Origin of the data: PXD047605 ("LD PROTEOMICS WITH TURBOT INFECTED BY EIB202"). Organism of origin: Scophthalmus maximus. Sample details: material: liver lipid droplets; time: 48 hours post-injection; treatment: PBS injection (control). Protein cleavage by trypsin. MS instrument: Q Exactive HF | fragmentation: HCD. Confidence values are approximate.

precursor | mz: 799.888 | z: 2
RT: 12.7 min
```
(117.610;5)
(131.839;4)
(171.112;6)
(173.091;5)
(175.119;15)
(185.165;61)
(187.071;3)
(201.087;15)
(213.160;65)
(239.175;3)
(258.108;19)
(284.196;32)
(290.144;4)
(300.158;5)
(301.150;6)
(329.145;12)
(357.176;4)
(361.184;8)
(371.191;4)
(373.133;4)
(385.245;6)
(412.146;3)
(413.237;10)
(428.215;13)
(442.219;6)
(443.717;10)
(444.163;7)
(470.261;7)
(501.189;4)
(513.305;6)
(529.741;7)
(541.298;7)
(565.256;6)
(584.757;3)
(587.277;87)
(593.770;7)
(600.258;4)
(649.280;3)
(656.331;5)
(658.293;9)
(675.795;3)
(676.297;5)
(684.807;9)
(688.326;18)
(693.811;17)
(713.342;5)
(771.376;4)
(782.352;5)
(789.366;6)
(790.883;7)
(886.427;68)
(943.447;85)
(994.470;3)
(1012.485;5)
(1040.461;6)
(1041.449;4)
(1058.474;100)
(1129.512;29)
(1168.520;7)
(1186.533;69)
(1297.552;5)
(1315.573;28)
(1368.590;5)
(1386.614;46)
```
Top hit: IVAEGAN(+0.98)GPTTPEADR
P(correct): 0.99
PTMs: deamidation on N7
Bonds covered: 13 of 15
Order taken from the database: I1-V2, P12-E13
Annotation:
  171.11 int(VA)
  173.09 int(AE-CO)
  175.12 y1
  185.17 a2
  187.07 int(EG)
  201.09 int(AE)
  213.16 b2
  258.11 int(AEG)
  284.20 b3
  290.14 y2
  300.16 int(VAE)
  329.15 int(AEGA)
  357.18 int(VAEG)
  361.18 y3
  373.13 int(EGAN(+0.98))
  385.25 a4
  413.24 b4
  443.72 y8++
  470.26 b5
  513.31 a6
  529.74 y10++
  541.30 b6
  565.26 y11++
  587.28 y5
  593.77 y12++
  649.28 y13-H2O++
  656.33 b7
  658.29 y13++
  684.81 y14-H2O++
  688.33 y6
  693.81 y14++
  713.34 b8
  789.37 y7
  790.88 precursor-H2O++
  886.43 y8
  943.45 y9
  1012.49 b11
  1040.46 y10-H2O
  1041.45 y10-NH3
  1058.47 y10
  1129.51 y11
  1168.52 y12-H2O
  1186.53 y12
  1315.57 y13
  1386.61 y14